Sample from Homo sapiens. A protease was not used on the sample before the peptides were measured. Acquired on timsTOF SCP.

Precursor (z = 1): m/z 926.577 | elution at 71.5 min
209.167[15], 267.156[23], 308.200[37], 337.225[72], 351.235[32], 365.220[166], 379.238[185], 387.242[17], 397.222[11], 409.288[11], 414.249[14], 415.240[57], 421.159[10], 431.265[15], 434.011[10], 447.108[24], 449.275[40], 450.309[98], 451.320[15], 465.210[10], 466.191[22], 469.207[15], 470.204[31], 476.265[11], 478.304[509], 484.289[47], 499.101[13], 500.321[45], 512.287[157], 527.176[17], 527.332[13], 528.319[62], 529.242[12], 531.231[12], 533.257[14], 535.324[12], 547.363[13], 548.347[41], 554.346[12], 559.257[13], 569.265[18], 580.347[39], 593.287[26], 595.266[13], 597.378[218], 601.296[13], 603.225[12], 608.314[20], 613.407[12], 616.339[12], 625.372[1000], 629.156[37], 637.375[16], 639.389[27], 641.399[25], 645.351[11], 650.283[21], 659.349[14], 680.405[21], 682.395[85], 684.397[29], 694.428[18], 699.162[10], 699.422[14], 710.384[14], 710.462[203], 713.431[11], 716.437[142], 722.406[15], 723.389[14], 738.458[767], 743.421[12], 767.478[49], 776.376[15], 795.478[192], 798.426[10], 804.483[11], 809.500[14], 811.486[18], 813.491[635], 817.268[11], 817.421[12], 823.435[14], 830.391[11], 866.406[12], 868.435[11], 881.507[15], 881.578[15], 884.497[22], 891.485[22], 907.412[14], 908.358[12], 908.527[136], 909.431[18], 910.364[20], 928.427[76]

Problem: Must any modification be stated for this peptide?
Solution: Modifications to report: none.

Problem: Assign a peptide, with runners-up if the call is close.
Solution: LPPAVFLGL (0.99)

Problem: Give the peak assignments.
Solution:
| m/z | ion |
|---|---|
| 308.200 | b3 |
| 351.235 | a4 |
| 365.220 | int(PPAV) |
| 379.238 | b4 |
| 415.240 | int(PAVF) |
| 431.265 | y4-H2O |
| 449.275 | y4 |
| 450.309 | a5 |
| 451.320 | a5 isotope |
| 478.304 | b5 |
| 512.287 | int(PPAVF) |
| 528.319 | int(PAVFL) |
| 548.347 | y5 |
| 597.378 | a6 |
| 625.372 | b6 |
| 710.462 | a7 |
| 716.437 | y7 |
| 738.458 | b7 |
| 767.478 | a8 |
| 795.478 | b8 |
| 813.491 | y8 |

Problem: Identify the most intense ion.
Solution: m/z 625.372, ion b6, the first 6 residues (LPPAVF), charge 1+.